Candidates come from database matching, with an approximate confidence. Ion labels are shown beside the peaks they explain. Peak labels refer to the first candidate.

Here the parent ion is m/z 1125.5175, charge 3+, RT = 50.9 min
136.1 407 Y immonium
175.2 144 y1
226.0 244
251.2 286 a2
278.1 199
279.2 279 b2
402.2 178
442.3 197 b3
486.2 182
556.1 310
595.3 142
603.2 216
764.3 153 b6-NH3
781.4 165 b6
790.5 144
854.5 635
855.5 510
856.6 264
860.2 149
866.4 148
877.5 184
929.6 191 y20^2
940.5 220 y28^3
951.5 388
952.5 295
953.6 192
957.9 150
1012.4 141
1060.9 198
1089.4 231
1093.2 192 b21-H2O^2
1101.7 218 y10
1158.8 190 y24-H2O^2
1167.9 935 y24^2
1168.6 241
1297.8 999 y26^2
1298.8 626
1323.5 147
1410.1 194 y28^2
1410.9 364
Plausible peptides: {"DYYNPQPYPSYEGGAGTPSGTAAAVAADKYHR": "very likely"}
Precursor error: +0.9 ppm; Bonds covered: 8 of 31; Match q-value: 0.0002; Protein: Retinoic acid-induced protein 1 (RAI1, Q7Z5J4); Taxon: Homo sapiens; Neutral mass: 3373.531 Da; Residues the ladder does not order: D1-Y2, P5-Q6, P7-Y8, P9-E12, G13-A22, A23-H31

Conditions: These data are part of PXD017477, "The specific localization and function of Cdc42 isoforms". The sample is from Homo sapiens. Conditions of this sample: strain: HEK; material: cell lysate; extract: GFP-Trap immunoprecipitation, on-bead trypsin/LysC digest; time: 2 days after transfection. Protease: trypsin. How were the spectra acquired? On Orbitrap Fusion, using HCD. Fragment masses are of low resolution, good to about 0.5 m/z.